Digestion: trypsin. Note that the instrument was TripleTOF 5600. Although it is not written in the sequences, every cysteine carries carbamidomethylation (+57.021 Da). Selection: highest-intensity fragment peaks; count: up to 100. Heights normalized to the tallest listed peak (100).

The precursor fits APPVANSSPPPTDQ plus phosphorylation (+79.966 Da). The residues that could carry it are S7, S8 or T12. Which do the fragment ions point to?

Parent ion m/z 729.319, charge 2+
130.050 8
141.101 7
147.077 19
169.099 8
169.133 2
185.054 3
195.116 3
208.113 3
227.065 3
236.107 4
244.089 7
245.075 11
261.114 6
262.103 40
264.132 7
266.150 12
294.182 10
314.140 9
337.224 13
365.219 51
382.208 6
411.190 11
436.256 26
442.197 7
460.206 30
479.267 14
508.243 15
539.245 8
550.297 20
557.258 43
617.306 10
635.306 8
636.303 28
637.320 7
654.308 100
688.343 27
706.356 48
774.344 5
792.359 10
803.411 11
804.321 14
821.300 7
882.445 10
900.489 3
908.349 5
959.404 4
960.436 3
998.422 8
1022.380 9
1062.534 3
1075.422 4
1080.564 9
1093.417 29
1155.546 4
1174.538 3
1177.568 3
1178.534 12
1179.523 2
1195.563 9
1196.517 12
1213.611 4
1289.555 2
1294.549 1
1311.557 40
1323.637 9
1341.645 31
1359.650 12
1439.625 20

The modification lies on S8, hence APPVANSS[Phospho]PPPTDQ. The observation of b7+ at 637.320 and y7+ at 821.300 is consistent with S8 and inconsistent with S7. Judged by y4+ at 460.206, y5+ at 557.258 and y6+ at 654.308, the fit is to S8 and not to T12.

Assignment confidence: 0.98
Peak identities:
mz,ion
130.050,y1-NH3+
141.101,a2+
147.077,y1+
169.099,b2+
244.089,y2-H2O+
245.075,y2-NH3+
262.103,y2+
266.150,b3+
294.182,int. PPV
337.224,a4+
365.219,b4+
382.208,int. PVAN
436.256,b5+
442.197,y4-H2O+
460.206,y4+
508.243,int. PPPTD
539.245,y5-H2O+
550.297,b6+
557.258,y5+
636.303,y6-H2O+
637.320,b7+
654.308,y6+
706.356,b8-H3PO4+
803.411,b9-H3PO4+
804.321,b8+
821.300,y7+
908.349,y8+
998.422,b10+
1022.380,y9+
1075.422,y10-H2O+
1093.417,y10+
1178.534,b12-H2O+
1179.523,b12-NH3+
1196.517,b12+
1289.555,y12+
1294.549,b13-NH3+
1311.557,b13+